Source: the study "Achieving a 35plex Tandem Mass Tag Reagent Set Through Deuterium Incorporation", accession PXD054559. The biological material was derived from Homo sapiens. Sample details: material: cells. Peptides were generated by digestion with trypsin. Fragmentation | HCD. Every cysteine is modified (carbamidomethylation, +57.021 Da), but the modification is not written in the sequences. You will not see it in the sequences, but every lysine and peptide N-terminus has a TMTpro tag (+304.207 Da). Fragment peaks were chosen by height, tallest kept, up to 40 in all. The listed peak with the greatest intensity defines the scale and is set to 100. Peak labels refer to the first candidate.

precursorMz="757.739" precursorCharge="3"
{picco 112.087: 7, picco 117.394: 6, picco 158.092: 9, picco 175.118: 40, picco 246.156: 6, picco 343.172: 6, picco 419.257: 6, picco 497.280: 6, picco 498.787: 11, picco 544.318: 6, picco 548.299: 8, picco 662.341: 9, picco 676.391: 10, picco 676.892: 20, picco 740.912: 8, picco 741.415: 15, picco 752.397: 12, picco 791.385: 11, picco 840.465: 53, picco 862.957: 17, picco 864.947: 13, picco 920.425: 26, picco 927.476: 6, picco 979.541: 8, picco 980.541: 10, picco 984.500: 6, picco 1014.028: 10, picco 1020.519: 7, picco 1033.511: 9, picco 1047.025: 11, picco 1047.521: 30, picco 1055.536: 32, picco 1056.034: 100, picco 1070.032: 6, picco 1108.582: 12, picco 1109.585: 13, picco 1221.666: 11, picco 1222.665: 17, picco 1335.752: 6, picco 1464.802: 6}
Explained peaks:
840.465  y8
175.118  y1
920.425  b5
1109.585  y10-17 M+1
1108.582  y10-17
498.787  y9(2+)
1221.666  y11-17
791.385  b4
676.391  y12(2+)
158.092  y1-17
662.341  b3
1033.511  b6
979.541  y9-17
740.912  y13(2+)
548.299  b2
112.087  R-17 immonium
343.172  y3-17
246.156  y2
419.257  b1
544.318  y5
Peptide call: NENEEILERPAQLANAR (firm)
Modified residues: only the fixed ones
Elemental formula: C89[13C]7H160N28[15N]2O33
Explained intensity: 45%
Bond coverage: 11 of 16
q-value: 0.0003
From protein: LIM domain and actin-binding protein 1 (LIMA1, Q9UHB6)
Residues the ladder does not order: L7-E8, P10-Q12, L13-N15